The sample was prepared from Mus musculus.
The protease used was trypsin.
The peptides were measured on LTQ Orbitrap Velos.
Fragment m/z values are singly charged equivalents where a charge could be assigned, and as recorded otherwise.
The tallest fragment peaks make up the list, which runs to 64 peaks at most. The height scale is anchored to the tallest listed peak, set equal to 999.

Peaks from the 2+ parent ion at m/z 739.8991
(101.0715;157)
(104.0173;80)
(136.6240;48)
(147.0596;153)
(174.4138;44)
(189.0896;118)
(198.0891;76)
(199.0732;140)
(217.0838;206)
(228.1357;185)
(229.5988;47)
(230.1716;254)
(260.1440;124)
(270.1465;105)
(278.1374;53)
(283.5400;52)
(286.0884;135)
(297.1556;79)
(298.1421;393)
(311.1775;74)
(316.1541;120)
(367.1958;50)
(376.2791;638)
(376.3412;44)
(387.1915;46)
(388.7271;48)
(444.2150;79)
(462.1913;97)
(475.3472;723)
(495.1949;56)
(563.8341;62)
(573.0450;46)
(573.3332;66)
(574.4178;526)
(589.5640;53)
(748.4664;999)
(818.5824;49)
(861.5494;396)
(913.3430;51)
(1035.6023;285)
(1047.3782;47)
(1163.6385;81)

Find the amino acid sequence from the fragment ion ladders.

Precursor (2+) at m/z 739.8991: neutral mass 1477.784 Da.

y series | from C-terminus | start H2O + H+ (19.018):
y1 376.2791: +357.2613 = K(+229.16)
y2 475.3472: +99.0681 = V
y3 574.4178: +99.0706 = V
y4 748.4664: +174.0486 = C(+71.04)
y5 861.5494: +113.0830 = L/I
y6 1035.6023: +174.0529 = C(+71.04)
Step from the last y ion to MH+: 443.19 = a stretch that the mass alone does not identify

Stepping through the b ions from the N-terminus, beginning from a proton (1.007):
b2 217.0838: +216.0765 = a gap, perhaps D + T, or E + S
b3 316.1541: +99.0703 = V
b4 444.2150: +128.0609 = Q

These steps get as far as [gap 216.0765]VQC[Propionamide]LC[Propionamide]VVK[TMT6plex], leaving the gaps open. Read L as L or I.

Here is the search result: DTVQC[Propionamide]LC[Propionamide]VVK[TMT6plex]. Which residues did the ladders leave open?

DT accounts for the 216.0765 gap (calc. 216.075).
Total: 1477.784 Da calculated, 1477.784 Da from the precursor.

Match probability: 99%
Annotation:
immonium Q	101.0715
a2	189.0896
b2-H2O	199.0732
b2	217.0838
int(VQ)	228.1357
whole tag	230.1716
b3-H2O	298.1421
b3	316.1541
y1	376.2791
b4	444.2150
int(C[Propionamide]LC[Propionamide])	462.1913
y2	475.3472
y3	574.4178
y4	748.4664
y5	861.5494
y6	1035.6023